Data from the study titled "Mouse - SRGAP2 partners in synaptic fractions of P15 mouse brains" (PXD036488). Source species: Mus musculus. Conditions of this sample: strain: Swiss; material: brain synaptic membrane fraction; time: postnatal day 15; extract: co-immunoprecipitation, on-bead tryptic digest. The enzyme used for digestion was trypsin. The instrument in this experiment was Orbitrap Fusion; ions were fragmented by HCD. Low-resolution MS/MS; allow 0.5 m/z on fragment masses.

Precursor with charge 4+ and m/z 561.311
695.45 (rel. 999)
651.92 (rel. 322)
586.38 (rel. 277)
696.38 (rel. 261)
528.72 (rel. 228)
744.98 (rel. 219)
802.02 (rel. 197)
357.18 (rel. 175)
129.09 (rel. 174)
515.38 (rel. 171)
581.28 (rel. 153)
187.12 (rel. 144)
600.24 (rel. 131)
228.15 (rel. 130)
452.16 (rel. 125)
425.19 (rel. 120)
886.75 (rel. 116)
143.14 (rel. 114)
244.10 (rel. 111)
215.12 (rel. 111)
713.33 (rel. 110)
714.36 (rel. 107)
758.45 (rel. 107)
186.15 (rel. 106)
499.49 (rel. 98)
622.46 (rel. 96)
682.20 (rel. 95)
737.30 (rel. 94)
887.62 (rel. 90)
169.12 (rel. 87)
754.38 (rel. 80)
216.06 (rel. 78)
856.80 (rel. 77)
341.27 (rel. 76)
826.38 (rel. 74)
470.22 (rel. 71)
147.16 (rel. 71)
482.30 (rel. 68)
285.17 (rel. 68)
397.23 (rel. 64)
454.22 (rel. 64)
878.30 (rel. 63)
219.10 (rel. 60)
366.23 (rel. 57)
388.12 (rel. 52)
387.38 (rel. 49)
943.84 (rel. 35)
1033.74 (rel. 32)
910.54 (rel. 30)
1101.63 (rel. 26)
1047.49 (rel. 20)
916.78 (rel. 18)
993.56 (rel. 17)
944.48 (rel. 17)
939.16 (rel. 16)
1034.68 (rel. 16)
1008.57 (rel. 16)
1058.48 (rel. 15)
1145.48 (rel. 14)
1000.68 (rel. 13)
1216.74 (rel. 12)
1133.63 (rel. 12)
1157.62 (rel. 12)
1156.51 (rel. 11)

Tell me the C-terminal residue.
K (lysine).

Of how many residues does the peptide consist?
It contains 20 residues.

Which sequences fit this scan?
LNEIGLNVSMDGQLKDRLVK [99%]

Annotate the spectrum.
129.09 -> y1-H2O+, 147.16 -> y1+, 228.15 -> b2+, 341.27 -> y3-H2O+, 357.18 -> b3+, 452.16 -> b4-H2O+, 470.22 -> b4+, 515.38 -> y4+, 586.38 -> y10++, 622.46 -> b12++ or b6-H2O+, 651.92 -> y11++, 695.45 -> y12++, 737.30 -> b7-NH3+, 744.98 -> y13++, 754.38 -> b7+, 758.45 -> y6+, 802.02 -> y14++, 943.84 -> y17++

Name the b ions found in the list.
b2, b3, b4 and b7.

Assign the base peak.
Ion y12++ is the peak at m/z 695.45: the last 12 residues (SMDGQLKDRLVK), charge 2+.

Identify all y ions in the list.
y1, y4, y6, y10, y11, y12, y13, y14 and y17.